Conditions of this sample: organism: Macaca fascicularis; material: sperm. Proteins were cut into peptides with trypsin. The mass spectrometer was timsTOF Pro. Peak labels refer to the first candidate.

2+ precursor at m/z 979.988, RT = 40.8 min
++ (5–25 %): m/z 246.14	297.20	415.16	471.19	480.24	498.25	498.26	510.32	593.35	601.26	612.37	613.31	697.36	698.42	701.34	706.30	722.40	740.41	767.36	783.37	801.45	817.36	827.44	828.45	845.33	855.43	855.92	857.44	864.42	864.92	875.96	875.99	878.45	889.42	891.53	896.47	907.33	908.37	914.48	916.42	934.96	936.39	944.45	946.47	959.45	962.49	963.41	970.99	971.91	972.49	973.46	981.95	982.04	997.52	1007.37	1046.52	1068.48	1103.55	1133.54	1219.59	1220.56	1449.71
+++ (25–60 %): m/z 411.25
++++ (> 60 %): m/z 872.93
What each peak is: 498.26 y(4); 857.44 y(7); 944.45 y(8); 1219.59 y(11); 872.93 y(16)²⁺; 411.25 b(4); 510.32 b(5); 740.41 b(7); 827.44 b(8); 914.48 b(9); 480.24 y(4)-H2O; 864.42 y(16)-NH3²⁺; 593.35 b(6)-H2O; 722.40 b(7)-H2O; 896.47 b(9)-H2O; 997.52 b(10)-H2O; 970.99 p-H2O²⁺; 864.92 y(16)-NH3²⁺+i
Peptide: TLPVVTESSTSPYVTSYK (prob. 0.90)
Modified residues: none
Calculated mass: 1957.9884 Da
Share of listed intensity explained: 40%
Neutral mass: 1957.961 Da
Order taken from the database: T1-L2, P3-V4, T6-E7, P12-V14, T15-K18